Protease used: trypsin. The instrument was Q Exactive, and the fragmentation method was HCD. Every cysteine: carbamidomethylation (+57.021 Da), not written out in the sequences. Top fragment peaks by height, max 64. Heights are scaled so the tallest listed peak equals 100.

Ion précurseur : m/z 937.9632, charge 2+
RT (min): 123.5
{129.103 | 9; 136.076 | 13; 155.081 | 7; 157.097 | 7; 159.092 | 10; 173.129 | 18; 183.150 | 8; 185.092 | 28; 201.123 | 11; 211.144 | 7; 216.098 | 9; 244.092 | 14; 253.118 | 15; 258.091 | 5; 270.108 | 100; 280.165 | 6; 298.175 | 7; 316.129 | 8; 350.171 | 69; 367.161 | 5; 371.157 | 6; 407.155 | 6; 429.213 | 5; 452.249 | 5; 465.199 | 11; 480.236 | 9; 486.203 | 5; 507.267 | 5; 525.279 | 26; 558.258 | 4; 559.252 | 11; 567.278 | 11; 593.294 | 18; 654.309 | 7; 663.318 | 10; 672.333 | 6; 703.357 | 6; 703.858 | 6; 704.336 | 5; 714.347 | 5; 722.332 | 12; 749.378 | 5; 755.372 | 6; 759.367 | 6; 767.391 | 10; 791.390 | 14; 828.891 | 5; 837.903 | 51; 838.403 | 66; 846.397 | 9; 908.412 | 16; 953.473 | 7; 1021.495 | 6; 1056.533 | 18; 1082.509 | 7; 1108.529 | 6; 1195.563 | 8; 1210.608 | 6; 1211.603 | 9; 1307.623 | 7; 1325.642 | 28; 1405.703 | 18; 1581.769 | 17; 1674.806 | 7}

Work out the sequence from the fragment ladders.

The precursor, m/z 937.9632 with charge state 2+, has neutral mass 1873.912 Da.

y ions in order from the C-terminus, measured from water plus a proton (19.018):
y2 253.118: +234.100 = tentatively A + Y, or F + S, or H + P, order unknown
y3 350.171: +97.053 = P
y4 465.199: +115.028 = D
y5 593.294: +128.095 = K
y6 722.332: +129.038 = E
y7 908.412: +186.080 = W
y8 1021.495: +113.083 = L/I
y9 1108.529: +87.034 = S
y10 1195.563: +87.034 = S
y12 1405.703: +210.140 = tentatively L/I + P, order unknown
y? 1674.806: +269.103 = a gap of unknown composition
Beyond the last y ion, up to the whole peptide (MH+): 200.11 = tentatively L/I + S, or T + V, order unknown

In the b series, reading runs from the N-terminus and begins at a proton (1.007):
b2 201.123: +200.116 = tentatively L/I + S, or T + V, order unknown
b3 298.175: +97.052 = P
b? 567.278: +269.103 = a gap of unknown composition
b? 767.391: +200.113 = tentatively L/I + S, or T + V, order unknown

From b 298.175, y 1405.703 and the neutral mass: 172.05 = tentatively D + G, order unknown
From b 567.278, y 1405.703 and the neutral mass: 97.05 = P
From b 567.278, y 1195.563 and the neutral mass: 113.09 = L/I

The steps fix [200.116]P[172.05]PLSSLWEKDP[234.100], where a mass stands for residues that they leave open. Any L could be I.

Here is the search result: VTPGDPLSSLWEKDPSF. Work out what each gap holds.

- VT: calculated 200.116, observed 200.116
- GD: calculated 172.048, observed 172.05
- SF: calculated 234.100, observed 234.100
Peptide mass: 1873.910 Da (calculated).

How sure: 99%
Labelled peaks:
159.09 → immonium W
173.13 → a2
201.12 → b2
253.12 → y2
270.11 → int. PGD
280.17 → b3-H2O
298.18 → b3
350.17 → y3
367.16 → int. PGDP
371.16 → int. TPGD
429.21 → int. LWE
465.20 → y4
559.25 → int. WEKD
567.28 → b6
593.29 → y5
703.36 → y12^2
703.86 → y12^2+i
722.33 → y6
749.38 → b8-H2O
767.39 → b8
828.89 → y15-H2O^2
837.90 → y15^2
838.40 → y15^2+i
908.41 → y7
1021.50 → y8
1108.53 → y9
1195.56 → y10
1405.70 → y12
1674.81 → y15